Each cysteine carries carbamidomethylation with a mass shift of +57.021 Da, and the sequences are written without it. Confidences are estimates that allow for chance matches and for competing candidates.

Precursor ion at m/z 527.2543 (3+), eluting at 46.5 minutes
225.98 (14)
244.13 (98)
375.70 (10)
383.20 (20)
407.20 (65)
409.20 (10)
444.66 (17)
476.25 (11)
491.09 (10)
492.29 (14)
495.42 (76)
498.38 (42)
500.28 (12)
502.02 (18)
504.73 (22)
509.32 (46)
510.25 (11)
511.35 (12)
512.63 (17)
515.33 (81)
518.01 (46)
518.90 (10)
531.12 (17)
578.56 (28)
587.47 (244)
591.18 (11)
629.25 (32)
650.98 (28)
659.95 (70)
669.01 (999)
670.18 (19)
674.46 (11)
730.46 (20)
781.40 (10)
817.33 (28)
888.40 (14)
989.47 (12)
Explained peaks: 498.38 y4, 629.25 y5 +M, 730.46 y6 +T, 817.33 y7 +S, 888.40 y8 +A, 989.47 y9 +T, 495.42 y9 2+, 587.47 y11 2+ +LA, 669.01 y12 2+ +Y, 244.13 b2 +(fo)-SK, 407.20 b3 +Y, 659.95 y12-H2O 2+
Top hit: (fo)-SKYLATASTMDHAR, low, 50% or SK(fo)YLATASTMDHAR, very low, 30% or S(fo)KYLATASTMDHAR, very low, 10%
Localization is not certain.

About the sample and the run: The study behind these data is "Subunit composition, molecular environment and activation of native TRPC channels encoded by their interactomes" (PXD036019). Species in the dataset: Mus musculus and Rattus norvegicus. Sample conditions: material: brain plasma membrane-enriched fraction; genotype: wild type; extract: solubilised in ComplexioLyte CL-91. Protease used: trypsin. Fragmentation was carried out by CID. Low-resolution MS/MS; allow 0.5 m/z on fragment masses.